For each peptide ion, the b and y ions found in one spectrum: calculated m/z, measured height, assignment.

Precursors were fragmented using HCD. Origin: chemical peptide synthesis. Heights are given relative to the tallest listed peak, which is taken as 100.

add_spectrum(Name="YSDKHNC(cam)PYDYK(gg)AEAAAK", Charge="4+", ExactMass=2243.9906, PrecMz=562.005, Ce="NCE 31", mz_values=[147.113, 218.150, 251.103, 289.187, 360.224, 373.167, 401.725, 453.182, 483.256, 489.267, 501.709, 560.304, 583.240, 586.251, 640.754, 670.828, 694.650, 722.285, 802.442, 843.354, 876.394, 905.357, 965.505, 1280.500], intensity_values=[20, 14, 10, 9, 28, 4, 9, 14, 14, 29, 7, 100, 5, 4, 74, 13, 19, 35, 7, 6, 4, 11, 4, 7], annotation=["y1", "y2", "b2", "y3", "y4", "b6^2", "y7^2", "b7^2", "y8^2", "y5", "b8^2", "y6", "b9^2", "b13^3", "b10^2", "y11^2", "y17^3", "b11^2", "y7", "b12^2", "y14^2", "b7", "y8", "b10"])

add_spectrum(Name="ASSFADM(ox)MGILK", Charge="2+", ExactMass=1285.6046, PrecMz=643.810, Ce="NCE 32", mz_values=[147.113, 159.076, 246.108, 260.197, 373.281, 393.177, 412.206, 430.302, 447.725, 464.214, 521.259, 561.343, 564.775, 708.378, 823.405, 894.442, 1041.511, 1128.543, 1215.575], intensity_values=[26, 22, 5, 32, 7, 5, 3, 24, 6, 2, 16, 18, 2, 25, 65, 100, 24, 15, 2], annotation=["y1", "b2", "b3", "y2", "y3", "b4", "y7^2", "y4", "y8^2", "b5", "y9^2", "y5", "y10^2", "y6", "y7", "y8", "y9", "y10", "y11"])

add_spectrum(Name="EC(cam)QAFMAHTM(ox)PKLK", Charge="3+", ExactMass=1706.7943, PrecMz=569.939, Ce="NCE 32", mz_values=[147.113, 260.197, 290.081, 435.747, 471.266, 485.345, 536.786, 610.320, 632.380, 645.839, 709.868, 733.428, 870.487, 941.524, 1072.564, 1219.633], intensity_values=[58, 29, 26, 38, 44, 33, 75, 87, 13, 100, 43, 40, 28, 26, 14, 6], annotation=["y1", "y2", "b2", "y7^2", "y8^2", "y4", "y9^2", "y10^2", "y5", "y11^2", "y12^2", "y6", "y7", "y8", "y9", "y10"])

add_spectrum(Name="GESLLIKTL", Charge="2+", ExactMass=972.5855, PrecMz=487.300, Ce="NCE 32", mz_values=[132.102, 187.071, 233.150, 274.103, 294.210, 361.245, 371.229, 387.187, 474.329, 500.271, 587.413, 613.356, 700.497, 787.529, 842.498], intensity_values=[17, 85, 31, 55, 4, 100, 7, 13, 46, 9, 54, 3, 12, 20, 8], annotation=["y1", "b2", "y2", "b3", "y5^2", "y3", "b7^2", "b4", "y4", "b5", "y5", "b6", "y6", "y7", "b8"])

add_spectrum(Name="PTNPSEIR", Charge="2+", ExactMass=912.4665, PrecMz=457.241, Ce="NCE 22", mz_values=[175.119, 199.108, 288.203, 301.169, 313.151, 358.190, 408.714, 504.278, 601.330, 626.278, 715.373, 816.421], intensity_values=[3, 43, 24, 4, 38, 12, 3, 5, 94, 10, 100, 43], annotation=["y1", "b2", "y2", "y5^2", "b3", "y6^2", "y7^2", "y4", "y5", "b6", "y6", "y7"])

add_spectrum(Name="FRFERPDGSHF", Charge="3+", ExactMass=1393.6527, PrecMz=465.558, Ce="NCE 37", mz_values=[166.086, 303.145, 304.177, 330.143, 368.698, 390.177, 417.224, 447.199, 451.245, 472.715, 474.738, 503.249, 546.765, 562.226, 580.288, 615.294, 624.299, 659.278, 1005.490, 1092.522], intensity_values=[56, 13, 13, 2, 16, 2, 2, 8, 5, 2, 100, 32, 50, 3, 19, 9, 3, 5, 3, 3], annotation=["y1", "y2", "b2", "y6^2", "b5^2", "y3", "b6^2", "y4", "b3", "y8^2", "b7^2", "b8^2", "b9^2", "y5", "b4", "b10^2", "y10^2", "y6", "b8", "b9"])

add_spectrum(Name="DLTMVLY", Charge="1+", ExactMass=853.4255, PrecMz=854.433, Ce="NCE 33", mz_values=[182.081, 229.118, 295.165, 330.166, 461.206, 560.275], intensity_values=[7, 17, 16, 100, 38, 34], annotation=["y1", "b2", "y2", "b3", "b4", "b5"])

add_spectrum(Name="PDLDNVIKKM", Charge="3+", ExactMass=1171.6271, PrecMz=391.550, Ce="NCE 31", mz_values=[150.058, 213.087, 260.170, 278.153, 326.171, 366.725, 406.248, 441.198, 480.781, 519.332, 555.241, 618.401, 654.309, 732.444, 847.471], intensity_values=[61, 70, 9, 100, 32, 9, 71, 66, 16, 50, 62, 7, 21, 12, 25], annotation=["y1", "b2", "y4^2", "y2", "b3", "y6^2", "y3", "b4", "y8^2", "y4", "b5", "y5", "b6", "y6", "y7"])

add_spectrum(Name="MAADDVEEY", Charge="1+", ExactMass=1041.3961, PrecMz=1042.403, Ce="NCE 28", mz_values=[182.081, 203.085, 274.122, 311.124, 389.149, 440.166, 504.176, 539.235, 603.244, 654.262, 732.287, 840.326, 861.329], intensity_values=[16, 30, 21, 6, 39, 9, 100, 4, 54, 2, 36, 3, 25], annotation=["y1", "b2", "b3", "y2", "b4", "y3", "b5", "y4", "b6", "y5", "b7", "y7", "b8"])

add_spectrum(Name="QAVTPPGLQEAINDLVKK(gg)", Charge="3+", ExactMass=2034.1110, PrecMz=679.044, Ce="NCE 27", mz_values=[200.103, 261.156, 299.171, 389.251, 400.219, 415.740, 472.282, 488.319, 497.272, 507.801, 572.322, 594.325, 601.403, 636.351, 651.346, 716.430, 764.430, 769.930, 818.457, 830.473, 868.981, 892.489, 918.515, 943.557, 1014.594, 1021.531, 1092.568, 1143.637, 1271.695], intensity_values=[7, 7, 8, 15, 8, 1, 2, 8, 1, 2, 1, 3, 6, 2, 6, 8, 7, 9, 100, 27, 19, 3, 4, 13, 9, 2, 5, 7, 2], annotation=["b2", "y1", "b3", "y2", "b4", "y6^2", "y7^2", "y3", "b5", "y8^2", "y9^2", "b6", "y4", "y10^2", "b7", "y5", "b8", "y13^2", "y14^2", "y6", "y15^2", "b9", "y16^2", "y7", "y8", "b10", "b11", "y9", "y10"])

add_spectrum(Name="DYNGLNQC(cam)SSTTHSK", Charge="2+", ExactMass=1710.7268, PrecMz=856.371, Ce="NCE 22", mz_values=[234.145, 279.098, 371.204, 450.162, 563.246, 575.251, 660.304, 717.326, 747.363, 798.857, 805.348, 907.394, 1035.452, 1149.495, 1262.579, 1319.601, 1478.596], intensity_values=[27, 5, 17, 19, 5, 7, 100, 57, 11, 48, 5, 30, 29, 69, 7, 29, 9], annotation=["y2", "b2", "y3", "b4", "b5", "y10^2", "y12^2", "y13^2", "y7", "y14^2", "b7", "y8", "y9", "y10", "y11", "y12", "b13"])

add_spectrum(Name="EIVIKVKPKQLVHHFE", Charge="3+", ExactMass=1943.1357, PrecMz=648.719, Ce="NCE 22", mz_values=[148.060, 243.134, 295.129, 342.202, 432.188, 455.233, 455.286, 518.350, 567.806, 569.247, 582.379, 631.854, 638.921, 668.315, 681.388, 682.450, 688.455, 745.436, 756.985, 781.399, 801.978, 810.545, 825.514, 851.512, 909.458], intensity_values=[48, 76, 68, 60, 48, 8, 16, 32, 40, 20, 20, 20, 20, 12, 68, 12, 28, 84, 56, 16, 100, 4, 56, 100, 12], annotation=["y1", "b2", "y2", "b3", "y3", "y7^2", "b4", "b9^2", "y9^2", "y4", "b10^2", "y10^2", "b11^2", "y5", "y11^2", "b6", "b12^2", "y12^2", "b13^2", "y6", "y13^2", "b7", "b14^2", "y14^2", "y7"])

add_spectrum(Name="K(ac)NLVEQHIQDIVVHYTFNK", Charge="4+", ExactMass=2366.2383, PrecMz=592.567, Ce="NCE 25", mz_values=[147.113, 261.156, 285.156, 398.240, 405.201, 446.238, 454.735, 455.238, 497.308, 502.780, 504.269, 509.272, 538.619, 560.811, 565.977, 566.809, 581.306, 618.325, 624.323, 626.351, 657.343, 672.335, 680.865, 682.354, 695.037, 730.399, 733.052, 738.896, 741.052, 779.933, 807.425, 809.394, 908.462, 935.976], intensity_values=[8, 3, 52, 28, 26, 16, 11, 3, 11, 7, 4, 9, 11, 18, 17, 3, 21, 16, 46, 8, 71, 30, 14, 23, 100, 4, 39, 20, 4, 3, 11, 18, 8, 11], annotation=["y1", "y2", "b2", "b3", "y6^2", "b7^2", "y7^2", "y11^3", "b4", "b8^2", "y8^2", "y4", "y13^3", "y9^2", "b14^3", "b9^2", "y14^3", "y10^2", "b10^2", "b5", "y16^3", "y5", "b11^2", "y11^2", "y17^3", "b12^2", "y18^3", "y12^2", "b18^3", "b13^2", "y13^2", "y6", "y7", "y15^2"])

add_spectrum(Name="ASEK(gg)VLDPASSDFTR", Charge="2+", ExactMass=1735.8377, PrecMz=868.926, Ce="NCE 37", mz_values=[159.076, 175.119, 276.167, 423.235, 530.257, 538.262, 625.294, 629.325, 712.326, 783.363, 880.416, 995.443, 1108.527, 1207.595], intensity_values=[1, 6, 2, 13, 3, 2, 2, 2, 3, 3, 100, 11, 17, 9], annotation=["b2", "y1", "y2", "y3", "b4", "y4", "y5", "b5", "y6", "y7", "y8", "y9", "y10", "y11"])